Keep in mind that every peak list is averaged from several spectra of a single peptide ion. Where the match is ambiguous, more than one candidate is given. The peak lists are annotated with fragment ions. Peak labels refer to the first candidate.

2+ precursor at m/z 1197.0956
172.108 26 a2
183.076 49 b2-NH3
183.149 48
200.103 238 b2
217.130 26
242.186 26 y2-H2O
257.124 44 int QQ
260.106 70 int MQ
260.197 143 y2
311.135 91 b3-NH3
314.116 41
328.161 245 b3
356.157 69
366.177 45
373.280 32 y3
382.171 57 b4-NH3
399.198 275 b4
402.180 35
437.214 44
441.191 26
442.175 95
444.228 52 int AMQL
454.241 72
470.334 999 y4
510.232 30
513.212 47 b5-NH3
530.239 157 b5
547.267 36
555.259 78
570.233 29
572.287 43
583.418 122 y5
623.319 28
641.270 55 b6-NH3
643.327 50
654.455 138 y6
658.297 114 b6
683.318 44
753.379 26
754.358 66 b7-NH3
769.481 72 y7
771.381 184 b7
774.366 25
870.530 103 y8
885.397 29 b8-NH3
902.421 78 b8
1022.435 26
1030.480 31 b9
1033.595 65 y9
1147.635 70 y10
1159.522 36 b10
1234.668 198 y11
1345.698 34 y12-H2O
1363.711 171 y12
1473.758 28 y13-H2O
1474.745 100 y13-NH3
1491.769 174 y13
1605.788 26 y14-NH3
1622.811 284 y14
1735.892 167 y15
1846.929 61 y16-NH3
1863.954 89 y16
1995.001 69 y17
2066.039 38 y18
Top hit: AQQAMQLMQESNYTDALPLLK (prob. 99%)
Mods: none; Calculated mass: 2392.1767 Da; Intensity explained: 85%; Organism: Escherichia coli; Order not fixed by the main ion series: A1-Q2, L20-K21

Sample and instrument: The analysed material came from Escherichia coli. Fragmentation | HCD.